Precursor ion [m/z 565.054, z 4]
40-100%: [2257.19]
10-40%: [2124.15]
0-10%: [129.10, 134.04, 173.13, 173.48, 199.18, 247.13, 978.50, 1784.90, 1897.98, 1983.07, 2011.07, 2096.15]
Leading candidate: LLHRDLDDTKM[Oxidation]QKSLSLLD
ID confidence: 0.60
Peaks accounted for: 134.04 -> y_1, 199.18 -> a_2, 247.13 -> y_2, 978.50 -> b_8, 1897.98 -> b_16, 1983.07 -> a_17, 2011.07 -> b_17, 2096.15 -> a_18, 2124.15 -> b_18, 2257.19 -> prec

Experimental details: This sample is of Homo sapiens origin. Conditions of this sample: run type: fraction series; strain: SK-N-MC expressing HLA-A*02:01; material: cells; health: Ewing sarcoma; treatment: untreated; extract: HLA class I peptides (bb7.2 immunoprecipitation); fraction: 5. Data were acquired on peptides that had not been treated with a protease. MS used: Orbitrap Fusion.